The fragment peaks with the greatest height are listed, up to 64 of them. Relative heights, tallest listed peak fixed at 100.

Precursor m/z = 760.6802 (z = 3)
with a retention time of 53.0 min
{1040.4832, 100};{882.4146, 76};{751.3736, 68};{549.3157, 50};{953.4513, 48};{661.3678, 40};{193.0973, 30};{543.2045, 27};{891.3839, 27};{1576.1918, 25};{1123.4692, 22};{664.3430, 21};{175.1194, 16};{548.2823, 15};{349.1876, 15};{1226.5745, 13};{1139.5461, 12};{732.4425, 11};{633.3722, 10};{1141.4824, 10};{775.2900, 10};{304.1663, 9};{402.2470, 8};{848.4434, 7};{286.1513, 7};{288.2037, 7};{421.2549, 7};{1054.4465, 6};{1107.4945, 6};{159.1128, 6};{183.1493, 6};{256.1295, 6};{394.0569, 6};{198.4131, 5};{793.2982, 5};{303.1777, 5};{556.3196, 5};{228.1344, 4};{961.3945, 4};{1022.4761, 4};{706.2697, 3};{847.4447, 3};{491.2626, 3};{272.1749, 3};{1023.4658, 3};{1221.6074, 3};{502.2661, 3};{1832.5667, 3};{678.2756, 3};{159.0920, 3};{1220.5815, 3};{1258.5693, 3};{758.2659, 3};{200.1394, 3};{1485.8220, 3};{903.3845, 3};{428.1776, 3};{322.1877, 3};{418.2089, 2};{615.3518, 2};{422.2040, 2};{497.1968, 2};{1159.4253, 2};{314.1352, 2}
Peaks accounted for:
m/z 1040.4832: y9
m/z 882.4146: y7
m/z 751.3736: y6
m/z 549.3157: y4
m/z 953.4513: y8
m/z 193.0973: a1
m/z 543.2045: int. PDTND
m/z 891.3839: b7
m/z 1123.4692: b9-H2O
m/z 664.3430: y5
m/z 175.1194: y1
m/z 349.1876: b2
m/z 1226.5745: y11
m/z 1139.5461: y10
m/z 1141.4824: b9
m/z 402.2470: y3
m/z 286.1513: y2-NH3
m/z 1054.4465: b8
m/z 303.1777: y2
m/z 228.1344: int. VQ
m/z 1022.4761: y9-H2O
m/z 706.2697: int. PDTNDY
m/z 1023.4658: y9-NH3
m/z 200.1394: int. VQ-CO
m/z 428.1776: int. PDTN
m/z 314.1352: int. PDT
Ranking:
- (cam)-YKPDTNDYSVSAMSDFVQR, probability 65%
- YK(cam)PDTNDYSVSAMSDFVQR, probability 5%
- another sequence or form, probability 30%
The doubt is over which residue is modified.
Precursor neutral mass: 2279.019 Da

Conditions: The sample analysed here came from Schistosoma mansoni. Sample details: material: esophageal fragment; time: adult, 45 days after mouse infection. Digestion of the proteins employed trypsin.